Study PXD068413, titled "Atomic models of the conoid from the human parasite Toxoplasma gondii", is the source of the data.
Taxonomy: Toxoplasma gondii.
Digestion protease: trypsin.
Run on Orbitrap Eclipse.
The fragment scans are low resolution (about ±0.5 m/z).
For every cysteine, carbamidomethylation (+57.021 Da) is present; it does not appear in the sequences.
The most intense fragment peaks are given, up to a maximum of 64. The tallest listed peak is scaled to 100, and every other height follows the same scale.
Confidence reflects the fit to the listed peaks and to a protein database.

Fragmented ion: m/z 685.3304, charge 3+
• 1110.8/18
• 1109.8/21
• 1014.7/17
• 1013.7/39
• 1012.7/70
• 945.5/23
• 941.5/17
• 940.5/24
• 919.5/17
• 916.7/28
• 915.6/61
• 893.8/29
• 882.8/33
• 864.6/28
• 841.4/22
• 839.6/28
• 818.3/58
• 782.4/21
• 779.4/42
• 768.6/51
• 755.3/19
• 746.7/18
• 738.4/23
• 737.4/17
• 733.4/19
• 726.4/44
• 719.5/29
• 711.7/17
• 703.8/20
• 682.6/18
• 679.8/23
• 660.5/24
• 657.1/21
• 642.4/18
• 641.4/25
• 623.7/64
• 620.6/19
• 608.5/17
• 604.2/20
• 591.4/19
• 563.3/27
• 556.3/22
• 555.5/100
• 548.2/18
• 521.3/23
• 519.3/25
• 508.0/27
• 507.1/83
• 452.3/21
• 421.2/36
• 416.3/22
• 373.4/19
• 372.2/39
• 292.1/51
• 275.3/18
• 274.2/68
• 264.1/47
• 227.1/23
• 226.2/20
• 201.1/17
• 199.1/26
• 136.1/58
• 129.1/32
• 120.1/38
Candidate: FDSSESEYPPPVSIFPQK
Estimated probability: 99%
Modified residues: none | Monoisotopic mass: 2052.9680 Da | Mass error: +0.6 ppm | Explained intensity: 41% | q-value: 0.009 | Order not shown by the fragments: F1-E7, P16-K18
Ions assigned:
y3 372.2
y4 519.3
y6 719.5
y7 818.3
y8 915.6
y9 1012.7
y9++ 507.1
y10 1109.8
y10++ 555.5
b7 782.4
b13++ 711.7
b14++ 768.6
y1-H2O 129.1
b5-H2O 548.2
imm F 120.1
imm Y 136.1
y8 iso1 916.7
y9 iso1 1013.7
y10 iso1 1110.8